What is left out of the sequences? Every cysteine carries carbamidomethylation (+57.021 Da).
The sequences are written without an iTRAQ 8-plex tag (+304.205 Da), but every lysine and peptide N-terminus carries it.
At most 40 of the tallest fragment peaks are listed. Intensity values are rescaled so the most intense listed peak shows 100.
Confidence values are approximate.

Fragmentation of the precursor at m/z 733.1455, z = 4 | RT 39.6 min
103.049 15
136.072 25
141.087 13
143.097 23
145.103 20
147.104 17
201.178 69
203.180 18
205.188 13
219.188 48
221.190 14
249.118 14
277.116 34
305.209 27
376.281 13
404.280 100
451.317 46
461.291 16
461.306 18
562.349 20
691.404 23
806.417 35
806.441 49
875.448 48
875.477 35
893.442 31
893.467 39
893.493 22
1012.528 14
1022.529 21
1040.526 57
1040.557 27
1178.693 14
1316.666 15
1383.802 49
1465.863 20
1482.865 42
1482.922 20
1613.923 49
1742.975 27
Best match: VGTEDSFFEMVSLRPGGTYTK [0.99]
PTMs: only the fixed ones; Mass error: +12.8 ppm; Measured neutral mass: 2928.553 Da; Stretches of unproven order: S12-T20
Interpreted peaks: 376.281 [a1]; 404.280 [b1]; 451.317 [y1]; 461.306 [b2]; 562.349 [b3]; 691.404 [b4]; 806.417 [b5]; 875.448 [b6-H2O]; 893.442 [b6]; 1012.528 [a7]; 1022.529 [b7-H2O]; 1040.526 [b7]; 1383.802 [y10]; 1482.865 [y11]; 1613.923 [y12]; 1742.975 [y13]

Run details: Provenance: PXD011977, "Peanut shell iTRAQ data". Derived from Arachis hypogaea. Experimental condition: run type: fraction series; material: shell; extract: high-pH reversed-phase peptide fraction; itraq channels: mixed treatment conditions. Protease: trypsin. MS/MS acquired on TripleTOF 5600.